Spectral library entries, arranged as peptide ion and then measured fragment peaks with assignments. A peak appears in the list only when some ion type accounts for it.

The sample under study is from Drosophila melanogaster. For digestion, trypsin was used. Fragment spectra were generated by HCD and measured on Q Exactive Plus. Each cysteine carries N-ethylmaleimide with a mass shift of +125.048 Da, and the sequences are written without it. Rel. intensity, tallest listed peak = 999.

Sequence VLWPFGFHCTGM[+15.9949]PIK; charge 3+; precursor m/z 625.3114
129.10 103 y1-18
130.09 84 y1-17
147.11 179 y1
159.09 999 immonium W
185.17 533 a2
213.16 217 b2
217.13 103 internal-PF-28
245.13 48 internal-PF
260.20 59 y2
302.15 62 internal-PFG
357.25 134 y3
492.56 48 y12^3+
514.24 59 y8^2+
584.28 51 y10-64^2+
586.28 42 internal-PFGFH
616.28 131 y10^2+
657.82 50 y11-64^2+
658.32 53 y11-64^2+ 13C
662.35 51 y6
689.82 160 y11^2+
706.35 386 y12-64^2+
729.34 54 y12-18^2+
738.34 772 y12^2+
799.38 124 y13-64^2+
822.87 95 y13-17^2+
826.42 54 y7-64
831.38 253 y13^2+
890.41 83 y7
963.47 57 y8-64
1027.47 73 y8
1167.57 62 y10-64
1231.56 66 y10
Confidence: 0.99

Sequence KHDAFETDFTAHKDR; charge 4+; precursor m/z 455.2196
175.12 311 y1
187.07 63 internal-DA
189.09 45 internal-TD-28
191.10 48 b3^2+
217.08 90 internal-TD
226.62 48 b4^2+
249.12 70 internal-FT
249.13 49 b2-17
253.09 61 internal-HD
266.16 112 b2
277.12 68 internal-FE
278.15 191 y4^2+
290.15 83 y2
300.15 138 b5^2+
313.67 111 y5^2+
324.13 63 internal-HDA
364.20 264 y6^2+
364.67 153 b6^2+
381.19 111 b3
415.20 46 b7^2+
418.24 334 y3
428.73 80 y7-18^2+
435.20 131 b4-17
437.73 714 y7^2+
450.72 210 p-18^4+
450.97 205 p-17^4+
452.23 173 b4
486.24 78 y8-18^2+
495.24 555 y8^2+
536.76 112 y9-18^2+
545.77 999 y9^2+
555.30 310 y4
582.27 65 b5-17
599.29 170 b5
601.28 491 y10-18^2+
610.29 274 y10^2+
626.34 288 y5
683.82 52 y11^2+
700.34 63 a6
727.38 242 y6
728.33 93 b6
874.45 121 y7
989.48 58 y8
Confidence: 0.99

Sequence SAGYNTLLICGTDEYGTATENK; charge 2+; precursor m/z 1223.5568
216.10 95 b3
261.16 117 y2
329.18 49 internal-NTL
351.17 80 a4
361.15 35 b4-18
379.16 43 b4
390.20 49 y3
442.27 34 internal-NTLL
476.18 37 b5-17
491.25 161 y4
493.20 68 b5
562.28 130 y5
576.24 125 b6-18
577.23 80 b6-17
594.25 103 b6
663.33 71 y6
679.34 56 a7
689.32 230 b7-18
690.31 161 b7-17
707.33 111 b7
720.35 245 y7
792.42 44 a8
802.41 196 b8-18
803.40 203 b8-17
820.42 140 b8
883.42 126 y8
915.49 105 b9-18
916.48 88 b9-17
933.50 77 b9
1012.46 91 y9
1127.48 90 y10
1228.53 70 y11
1285.55 331 y12
1495.60 90 y13-18
1513.61 999 y13
1608.69 54 y14-18
1626.70 694 y14
1721.78 41 y15-18
1722.75 43 y15-17
1739.78 624 y15
1852.86 150 y16
1953.91 89 y17
2067.96 40 y18
Confidence: 0.99

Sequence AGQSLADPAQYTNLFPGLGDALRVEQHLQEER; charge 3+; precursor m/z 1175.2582
257.12 74 b3
304.16 29 y2
326.14 38 b4-18
344.15 67 b4
387.19 24 internal-SLAD
429.25 46 a5
439.23 78 b5-18
440.21 30 b5-17
457.24 82 b5
510.27 45 b6-18
511.25 21 b6-17
528.28 62 b6
625.29 65 b7-18
626.28 24 b7-17
643.30 182 b7
754.40 59 y12^2+
811.40 44 b9
840.43 55 y14^2+
925.48 26 y16^2+
939.46 67 b10
974.01 405 y17^2+
1047.54 170 y18^2+
1102.52 31 b11
1104.08 43 y19^2+
1161.10 69 y20^2+
1169.26 20 p-18^3+
1169.58 59 p-17^3+
1211.63 146 y21^2+
1293.16 212 b25^2+
1348.67 48 b26-17^2+
1357.19 71 b26^2+
1392.70 51 y24^2+
1412.69 21 b14-18
1430.69 29 b14
1432.23 28 y25-18^2+
1432.72 76 y25-17^2+
1441.23 999 y25^2+
1490.24 35 y26-17^2+
1498.75 297 y26^2+
1507.79 49 y12
1525.76 26 y27-17^2+
1534.27 278 y27^2+
1577.76 35 b15
1590.81 50 y28^2+
1634.33 50 y29^2+
Confidence: 0.99